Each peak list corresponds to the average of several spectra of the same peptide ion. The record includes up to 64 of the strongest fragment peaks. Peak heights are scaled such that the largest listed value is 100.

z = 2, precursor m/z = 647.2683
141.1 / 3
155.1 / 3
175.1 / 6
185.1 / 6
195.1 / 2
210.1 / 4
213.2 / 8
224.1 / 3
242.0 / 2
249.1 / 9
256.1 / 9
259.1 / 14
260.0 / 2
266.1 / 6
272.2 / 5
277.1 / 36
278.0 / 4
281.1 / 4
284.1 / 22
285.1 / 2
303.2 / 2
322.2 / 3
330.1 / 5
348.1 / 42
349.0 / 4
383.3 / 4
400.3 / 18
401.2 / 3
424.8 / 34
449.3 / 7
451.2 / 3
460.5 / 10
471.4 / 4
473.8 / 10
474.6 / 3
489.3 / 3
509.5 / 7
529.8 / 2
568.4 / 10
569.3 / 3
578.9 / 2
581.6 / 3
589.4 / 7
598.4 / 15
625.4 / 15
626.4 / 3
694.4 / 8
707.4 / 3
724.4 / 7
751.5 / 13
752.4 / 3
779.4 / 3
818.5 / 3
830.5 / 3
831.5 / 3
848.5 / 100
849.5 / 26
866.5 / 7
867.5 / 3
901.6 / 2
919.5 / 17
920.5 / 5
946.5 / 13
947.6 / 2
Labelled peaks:
175.1	y1
303.2	y3
400.3	y4
471.4	y5
568.4	y6
625.4	y7
946.5	y10
473.8	y10 2+
277.1	b2
348.1	b3
383.3	y4-NH3
694.4	y8-H3PO4
751.5	y9-H3PO4
848.5	y10-H3PO4
424.8	y10-H3PO4 2+
919.5	y11-H3PO4
460.5	y11-H3PO4 2+
259.1	b2-H2O
330.1	b3-H2O
249.1	a2
598.4	prec-H3PO4 2+
401.2	y4 M+1
569.3	y6 M+1
626.4	y7 M+1
752.4	y9-H3PO4 M+1
920.5	y11-H3PO4 M+1
947.6	y10 M+1
Peptide call: M[Oxidation]EAPGS[Phospho]GPAPGAR
Chance of being right: 0.99
PTMs: oxidation on M1 and phosphorylation on S6
Bonds covered: 8 of 12
Stretches of unproven order: M1-E2, P4-S6, G11-A12

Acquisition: Biological source: Zea mays. Fragmentation = HCD. MS2 resolution: low (0.5 m/z tolerance).